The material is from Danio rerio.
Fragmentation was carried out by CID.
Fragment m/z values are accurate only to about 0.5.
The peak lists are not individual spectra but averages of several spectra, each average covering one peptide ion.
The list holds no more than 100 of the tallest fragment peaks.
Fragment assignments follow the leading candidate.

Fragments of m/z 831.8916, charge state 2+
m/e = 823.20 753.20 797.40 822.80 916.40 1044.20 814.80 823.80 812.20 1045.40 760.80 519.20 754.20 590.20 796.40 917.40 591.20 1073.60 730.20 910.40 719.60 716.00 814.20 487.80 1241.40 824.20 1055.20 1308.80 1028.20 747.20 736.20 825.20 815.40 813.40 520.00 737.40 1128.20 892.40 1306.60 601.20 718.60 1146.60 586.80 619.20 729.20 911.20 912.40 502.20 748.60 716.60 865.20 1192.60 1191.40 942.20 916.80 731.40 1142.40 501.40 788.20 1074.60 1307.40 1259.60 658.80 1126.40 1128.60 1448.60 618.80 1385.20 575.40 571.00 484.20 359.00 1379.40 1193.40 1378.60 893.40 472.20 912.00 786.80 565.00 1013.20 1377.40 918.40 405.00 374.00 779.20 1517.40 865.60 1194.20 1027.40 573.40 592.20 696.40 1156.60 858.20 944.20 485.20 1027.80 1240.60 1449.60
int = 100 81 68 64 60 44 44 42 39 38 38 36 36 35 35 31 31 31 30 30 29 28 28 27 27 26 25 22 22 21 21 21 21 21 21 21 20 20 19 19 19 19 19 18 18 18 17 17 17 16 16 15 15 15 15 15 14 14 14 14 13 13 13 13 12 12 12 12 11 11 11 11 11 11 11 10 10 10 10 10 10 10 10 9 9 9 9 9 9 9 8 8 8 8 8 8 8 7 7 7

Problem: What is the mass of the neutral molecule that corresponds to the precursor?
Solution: From (m/z − 1.00728) × 2 we get 1661.769 Da.

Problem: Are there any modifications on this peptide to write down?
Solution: No, none.

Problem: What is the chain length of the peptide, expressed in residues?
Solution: The peptide is 15 residues long.

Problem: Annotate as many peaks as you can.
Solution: 519.20 -> y(5) | 590.20 -> y(6) | 753.20 -> y(7) | 916.40 -> y(8) | 1191.40 -> y(10) | 1306.60 -> y(11) | 1448.60 -> y(13) | 472.20 -> b(5) | 619.20 -> b(6) | 910.40 -> b(8) | 502.20 -> y(5)-17 | 1027.40 -> y(9)-17 | 601.20 -> b(6)-18 | 892.40 -> b(8)-18 | 1126.40 -> b(10)-18 | 1240.60 -> b(11)-18 | 823.20 -> precursor-18(2+) | 754.20 -> y(7)+i | 1307.40 -> y(11)+i | 1449.60 -> y(13)+i

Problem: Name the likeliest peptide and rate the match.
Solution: ITAADFQYYANSGNK
Estimated probability: 99%

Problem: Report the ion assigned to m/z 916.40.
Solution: What appears at m/z 916.40 is y(8), namely the last 8 residues (YYANSGNK), charge 1+.

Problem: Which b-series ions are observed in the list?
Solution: b5, b6 and b8.